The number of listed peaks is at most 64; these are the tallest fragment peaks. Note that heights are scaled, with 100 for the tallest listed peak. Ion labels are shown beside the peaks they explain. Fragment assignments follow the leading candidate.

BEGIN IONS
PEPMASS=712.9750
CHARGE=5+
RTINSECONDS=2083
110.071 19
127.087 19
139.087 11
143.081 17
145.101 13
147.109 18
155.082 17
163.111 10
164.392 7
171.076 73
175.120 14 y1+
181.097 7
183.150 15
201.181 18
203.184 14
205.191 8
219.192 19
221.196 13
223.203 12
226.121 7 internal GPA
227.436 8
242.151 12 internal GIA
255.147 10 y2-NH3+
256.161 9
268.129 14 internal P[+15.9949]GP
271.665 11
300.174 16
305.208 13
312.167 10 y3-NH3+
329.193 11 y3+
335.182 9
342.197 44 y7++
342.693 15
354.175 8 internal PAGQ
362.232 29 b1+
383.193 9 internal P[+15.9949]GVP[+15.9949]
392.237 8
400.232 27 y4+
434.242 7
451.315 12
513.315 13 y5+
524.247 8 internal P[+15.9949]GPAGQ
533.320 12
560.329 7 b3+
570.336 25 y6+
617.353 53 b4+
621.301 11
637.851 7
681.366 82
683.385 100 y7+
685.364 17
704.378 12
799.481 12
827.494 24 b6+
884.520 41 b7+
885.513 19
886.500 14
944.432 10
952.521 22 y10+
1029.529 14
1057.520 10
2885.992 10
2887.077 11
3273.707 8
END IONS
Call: [+304.2054]-GPTGPIGP[+15.9949]P[+15.9949]GPAGQP[+15.9949]GDK[+304.2054]GEGGAP[+15.9949]GVP[+15.9949]GIAGPR
Est. probability: 0.20
Alternative assignments: [+304.2054]-GPTGPIGPP[+15.9949]GP[+15.9949]AGQP[+15.9949]GDK[+304.2054]GEGGAP[+15.9949]GVP[+15.9949]GIAGPR (0.20)
Positional isomers that this scan does not fully resolve.

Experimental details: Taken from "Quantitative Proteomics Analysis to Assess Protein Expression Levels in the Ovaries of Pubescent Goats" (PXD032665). Sample source (organism): Capra hircus. Sample details: strain: Anhui white goat; material: ovary; itraq mix: prepubertal and pubertal ovaries. For digestion, trypsin was used. Acquired on Q Exactive HF.